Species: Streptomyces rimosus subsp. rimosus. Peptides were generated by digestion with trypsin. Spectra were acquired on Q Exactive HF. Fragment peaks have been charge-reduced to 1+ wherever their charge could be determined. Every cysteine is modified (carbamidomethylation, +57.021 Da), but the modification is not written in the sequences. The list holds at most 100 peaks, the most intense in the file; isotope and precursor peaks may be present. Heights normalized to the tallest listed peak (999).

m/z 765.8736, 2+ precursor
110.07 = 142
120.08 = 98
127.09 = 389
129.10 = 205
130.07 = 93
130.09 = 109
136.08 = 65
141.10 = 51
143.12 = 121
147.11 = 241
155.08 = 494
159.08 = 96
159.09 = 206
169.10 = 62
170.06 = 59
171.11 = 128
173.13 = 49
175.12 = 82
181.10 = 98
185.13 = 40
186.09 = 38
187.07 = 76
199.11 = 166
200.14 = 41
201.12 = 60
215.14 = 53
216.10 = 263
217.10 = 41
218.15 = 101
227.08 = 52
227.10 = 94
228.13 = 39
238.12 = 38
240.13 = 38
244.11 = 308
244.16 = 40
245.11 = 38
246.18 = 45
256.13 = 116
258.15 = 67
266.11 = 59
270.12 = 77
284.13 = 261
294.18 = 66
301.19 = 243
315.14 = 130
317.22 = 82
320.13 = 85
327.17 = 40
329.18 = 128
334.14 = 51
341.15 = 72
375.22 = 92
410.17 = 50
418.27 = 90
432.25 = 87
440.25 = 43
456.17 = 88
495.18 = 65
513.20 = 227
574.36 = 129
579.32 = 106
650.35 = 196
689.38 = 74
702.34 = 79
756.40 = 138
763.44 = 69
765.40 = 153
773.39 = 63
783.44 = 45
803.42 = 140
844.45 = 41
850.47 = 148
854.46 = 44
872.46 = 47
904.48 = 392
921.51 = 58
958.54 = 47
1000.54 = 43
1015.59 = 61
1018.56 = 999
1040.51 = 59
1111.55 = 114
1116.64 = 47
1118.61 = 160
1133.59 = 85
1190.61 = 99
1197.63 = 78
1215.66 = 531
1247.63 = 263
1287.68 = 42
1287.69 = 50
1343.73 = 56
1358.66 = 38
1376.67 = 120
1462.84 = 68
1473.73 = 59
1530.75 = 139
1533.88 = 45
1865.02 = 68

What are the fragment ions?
{"147.11": "y1 +K", "246.18": "y2 +V", "317.22": "y3 +A", "432.25": "y4 +D", "579.32": "y5 +F", "650.35": "y6 +A", "763.44": "y7 +I", "850.47": "y8 +S", "921.51": "y9 +A", "1018.56": "y10 +P", "1133.59": "y11 +D", "1190.61": "y12 +G", "1247.63": "y13 +G", "1376.67": "y14 +E", "1473.73": "y15 +P", "155.08": "b2 +GP", "284.13": "b3 +E", "341.15": "b4 +G", "513.20": "b6 +GD", "129.10": "y1-18", "130.09": "y1-17", "904.48": "y9-17", "1000.54": "y10-18", "1358.66": "y14-18", "266.11": "b3-18", "495.18": "b6-18", "127.09": "a2", "256.13": "a3", "1530.75": "precursor", "141.10": "int(PA-28)", "143.12": "int(AV-28)", "159.08": "int(AS)", "169.10": "int(PA)", "171.11": "int(AV)", "173.13": "int(SI-28)", "185.13": "int(IA)", "187.07": "int(EG)", "199.11": "int(PE-28)", "201.12": "int(SI)", "227.10": "int(PE)", "334.14": "int(AFD)", "440.25": "int(PASIA)", "456.17": "int(PEGGD)", "120.08": "imm(F)"}

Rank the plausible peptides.
GPEGGDPASIAFDAVK - 0.99

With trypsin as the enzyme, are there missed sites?
Missed cleavages: none.

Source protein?
Signal recognition particle receptor FtsY (ftsY, A0ABY3YXN3), residues 270 to 285.

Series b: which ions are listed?
b2, b3, b4 and b6.